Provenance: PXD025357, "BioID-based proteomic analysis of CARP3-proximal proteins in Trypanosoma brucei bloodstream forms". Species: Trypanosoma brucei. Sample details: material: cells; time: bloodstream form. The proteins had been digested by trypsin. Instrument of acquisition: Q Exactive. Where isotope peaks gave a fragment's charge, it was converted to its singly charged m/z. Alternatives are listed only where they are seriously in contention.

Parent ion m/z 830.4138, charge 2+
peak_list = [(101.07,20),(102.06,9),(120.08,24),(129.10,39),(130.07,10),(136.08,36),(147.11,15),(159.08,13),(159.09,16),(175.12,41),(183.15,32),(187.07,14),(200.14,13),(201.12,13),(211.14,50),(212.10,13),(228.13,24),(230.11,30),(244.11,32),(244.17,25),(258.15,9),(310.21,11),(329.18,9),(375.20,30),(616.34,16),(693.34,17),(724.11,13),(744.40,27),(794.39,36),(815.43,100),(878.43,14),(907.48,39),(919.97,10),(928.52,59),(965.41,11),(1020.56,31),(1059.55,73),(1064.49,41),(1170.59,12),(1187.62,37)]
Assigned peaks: y1 = 175.12 | y3 = 375.20 | y5 = 616.34 | y6 = 744.40 | y7 = 815.43 | y8 = 928.52 | y9 = 1059.55 | y10 = 1187.62 | b2 = 244.11 | y10-NH3 = 1170.59 | internal-TQ-H2O = 212.10 | internal-TQ = 230.11 | imm Q = 101.07 | imm E = 102.06 | imm W = 159.09
Possible sequences:
1. GWTQQMLAQQIAER, 99%
Elemental formula: C71H114N22O22S
Theoretical neutral mass: 1658.8199 Da
Matched intensity: 49%
Backbone bonds with an ion: 9 of 13
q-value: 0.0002
Source protein: HTH cro/C1-type domain-containing protein (Tb10.61.1840, Q388C5)
Position in protein: 99-112
Observed mass: 1658.813 Da